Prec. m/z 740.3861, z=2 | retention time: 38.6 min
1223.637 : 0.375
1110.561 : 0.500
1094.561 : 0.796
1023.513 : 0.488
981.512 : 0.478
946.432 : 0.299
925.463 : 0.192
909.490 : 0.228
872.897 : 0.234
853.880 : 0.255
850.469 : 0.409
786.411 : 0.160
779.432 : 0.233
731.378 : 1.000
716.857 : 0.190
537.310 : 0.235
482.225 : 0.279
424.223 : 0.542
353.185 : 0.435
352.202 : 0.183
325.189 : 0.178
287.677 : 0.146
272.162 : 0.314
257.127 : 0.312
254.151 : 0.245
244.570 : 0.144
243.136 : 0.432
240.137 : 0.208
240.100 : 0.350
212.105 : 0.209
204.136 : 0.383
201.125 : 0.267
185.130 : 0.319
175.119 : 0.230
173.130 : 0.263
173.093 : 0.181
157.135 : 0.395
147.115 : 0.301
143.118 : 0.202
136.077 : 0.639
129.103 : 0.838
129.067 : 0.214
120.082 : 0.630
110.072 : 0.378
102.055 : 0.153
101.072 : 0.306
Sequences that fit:
1. QQLEMAELLGYGK 99%
Modified residues: none
Chemical formula: C65H106N16O21S
Theoretical neutral mass: 1478.7439 Da
Error: +9.3 ppm
Explained intensity: 54%
Backbone bonds with an ion: 9 of 12
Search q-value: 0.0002
Peak labels:
101.072: a1
102.055: immonium E
129.103: y1-H2O
136.077: immonium Y
147.115: y1
204.136: y2
240.100: b2-NH3
243.136: int. LE
257.127: b2
352.202: b3-H2O
353.185: b3-NH3
424.223: y4
482.225: b4-NH3
537.310: y5
731.378: parent-H2O²⁺
779.432: y7
850.469: y8
925.463: b8-H2O
981.512: y9
1110.561: y10
1223.637: y11

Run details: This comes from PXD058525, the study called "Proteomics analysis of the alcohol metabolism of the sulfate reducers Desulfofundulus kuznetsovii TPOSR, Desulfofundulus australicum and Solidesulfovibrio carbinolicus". Sample conditions: material: cells; genotype: wild type; treatment: electron donor: methanol; dose: 20 mM; medium: sulfate basal medium with cobalt and vitamin B12; time: mid-exponential phase. The proteins underwent trypsin digestion. Instrument used: Orbitrap Exploris 480. Fragmentation used: HCD.